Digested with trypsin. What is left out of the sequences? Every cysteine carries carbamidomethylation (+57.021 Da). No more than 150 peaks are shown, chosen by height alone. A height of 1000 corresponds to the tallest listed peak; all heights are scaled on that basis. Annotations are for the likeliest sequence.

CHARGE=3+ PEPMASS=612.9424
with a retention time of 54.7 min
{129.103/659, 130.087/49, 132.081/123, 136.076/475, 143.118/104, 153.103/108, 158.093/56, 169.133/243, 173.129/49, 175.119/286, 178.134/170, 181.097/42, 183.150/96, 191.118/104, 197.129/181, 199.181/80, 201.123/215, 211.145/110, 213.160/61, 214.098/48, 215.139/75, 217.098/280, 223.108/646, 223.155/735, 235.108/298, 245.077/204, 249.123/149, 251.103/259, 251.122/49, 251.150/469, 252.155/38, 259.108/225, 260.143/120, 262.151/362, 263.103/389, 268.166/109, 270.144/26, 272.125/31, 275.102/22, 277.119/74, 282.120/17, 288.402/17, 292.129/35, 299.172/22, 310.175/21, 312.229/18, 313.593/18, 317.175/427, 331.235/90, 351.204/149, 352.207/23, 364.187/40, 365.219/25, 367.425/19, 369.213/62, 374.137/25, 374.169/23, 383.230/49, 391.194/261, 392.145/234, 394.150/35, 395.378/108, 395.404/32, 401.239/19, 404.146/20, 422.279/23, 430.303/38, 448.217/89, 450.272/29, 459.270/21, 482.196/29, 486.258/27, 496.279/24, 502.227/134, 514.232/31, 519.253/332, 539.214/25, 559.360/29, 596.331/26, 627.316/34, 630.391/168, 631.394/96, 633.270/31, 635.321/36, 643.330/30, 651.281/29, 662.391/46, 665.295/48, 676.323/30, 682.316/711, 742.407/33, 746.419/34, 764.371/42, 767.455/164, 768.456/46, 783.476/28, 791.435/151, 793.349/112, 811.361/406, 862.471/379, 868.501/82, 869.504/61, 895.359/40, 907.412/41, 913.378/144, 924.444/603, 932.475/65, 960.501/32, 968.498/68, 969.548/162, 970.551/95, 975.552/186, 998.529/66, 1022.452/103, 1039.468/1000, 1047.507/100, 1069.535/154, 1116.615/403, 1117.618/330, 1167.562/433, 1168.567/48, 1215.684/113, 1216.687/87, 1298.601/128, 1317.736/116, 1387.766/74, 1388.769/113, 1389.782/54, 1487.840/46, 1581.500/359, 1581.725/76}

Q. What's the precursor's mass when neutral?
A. It comes to 1835.805 Da, via (m/z − 1.00728) × 3.

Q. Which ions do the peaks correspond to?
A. 175.119 is y1; 262.151 is y2; 391.194 is y3; 519.253 is y4; 682.316 is y5; 811.361 is y6; 924.444 is y7; 1039.468 is y8; 1167.562 is y9; 1298.601 is y10; 263.103 is b2; 392.145 is b3; 539.214 is b4; 913.378 is b7; 158.093 is y1-17; 374.169 is y3-17; 502.227 is y4-17; 251.122 is y4-18^2; 665.295 is y5-17; 793.349 is y6-18; 907.412 is y7-17; 1022.452 is y8-17; 374.137 is b3-18; 895.359 is b7-18; 235.108 is a2; 486.258 is internal-KDLE; 136.076 is imm. Y; 1168.567 is y9 13C

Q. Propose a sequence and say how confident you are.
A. {"FDEFMKDLEYQESR": "secure"}
Another precursor seems to contribute: HLPVATVFTTHATLLGR [z=3] - 251.150 is b2; 559.360 is y5; 630.391 is y6; 767.455 is y7; 868.501 is y8; 969.548 is y9; 1116.615 is y10; 1215.684 is y11; 1387.766 is y13